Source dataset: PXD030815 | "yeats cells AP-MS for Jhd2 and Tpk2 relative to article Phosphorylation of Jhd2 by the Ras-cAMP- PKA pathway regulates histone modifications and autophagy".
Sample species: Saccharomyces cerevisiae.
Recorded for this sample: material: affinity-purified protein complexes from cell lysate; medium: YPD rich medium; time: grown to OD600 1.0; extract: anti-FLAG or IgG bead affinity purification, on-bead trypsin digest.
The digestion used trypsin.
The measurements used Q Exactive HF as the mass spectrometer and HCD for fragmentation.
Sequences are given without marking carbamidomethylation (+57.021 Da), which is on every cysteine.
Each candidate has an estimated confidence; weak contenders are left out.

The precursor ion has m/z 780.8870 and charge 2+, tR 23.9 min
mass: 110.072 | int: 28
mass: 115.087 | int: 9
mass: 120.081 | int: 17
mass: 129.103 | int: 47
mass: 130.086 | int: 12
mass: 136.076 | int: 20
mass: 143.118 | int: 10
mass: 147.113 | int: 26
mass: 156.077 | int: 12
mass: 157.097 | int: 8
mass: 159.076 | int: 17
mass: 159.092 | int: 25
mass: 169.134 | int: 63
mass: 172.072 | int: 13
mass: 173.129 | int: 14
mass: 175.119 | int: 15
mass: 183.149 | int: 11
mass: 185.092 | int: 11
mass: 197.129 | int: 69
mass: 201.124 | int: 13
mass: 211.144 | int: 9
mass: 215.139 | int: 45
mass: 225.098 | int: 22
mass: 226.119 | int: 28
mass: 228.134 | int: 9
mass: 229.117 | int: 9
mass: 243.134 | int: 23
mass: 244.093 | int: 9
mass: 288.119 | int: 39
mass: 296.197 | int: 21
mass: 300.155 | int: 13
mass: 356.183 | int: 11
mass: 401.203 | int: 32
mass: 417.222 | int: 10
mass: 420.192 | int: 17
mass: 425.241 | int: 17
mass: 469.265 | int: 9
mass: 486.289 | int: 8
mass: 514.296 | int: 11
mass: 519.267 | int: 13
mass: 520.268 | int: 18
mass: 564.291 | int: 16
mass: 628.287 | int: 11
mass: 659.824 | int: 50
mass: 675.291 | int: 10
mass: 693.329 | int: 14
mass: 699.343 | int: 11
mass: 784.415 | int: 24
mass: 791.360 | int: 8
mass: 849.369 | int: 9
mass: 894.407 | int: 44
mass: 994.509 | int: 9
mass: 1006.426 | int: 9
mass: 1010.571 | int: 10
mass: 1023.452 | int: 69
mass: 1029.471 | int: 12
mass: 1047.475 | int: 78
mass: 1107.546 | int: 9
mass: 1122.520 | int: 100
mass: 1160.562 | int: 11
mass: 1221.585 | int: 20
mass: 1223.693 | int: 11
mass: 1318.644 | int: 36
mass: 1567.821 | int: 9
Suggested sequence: EIPVVENSEFNQR
Assignment confidence: 0.98
Modifications: none | Elemental formula: C67H105N19O24 | Mass error: +0.9 ppm | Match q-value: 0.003 | Protein match: Protein transport protein SEC24 (SEC24, P40482) | Location: 839-851 | Observed mass: 1559.759 Da | Order taken from the database: E1-I2, N7-S8, N11-Q12
Explained peaks:
175.12 y1
417.22 y3
564.29 y4
693.33 y5
894.41 y7
1023.45 y8
1122.52 y9
1221.59 y10
1318.64 y11
659.82 y11++
243.13 b2
1006.43 y8-NH3
215.14 a2
296.20 internal PVV
425.24 internal PVVE
120.08 immonium F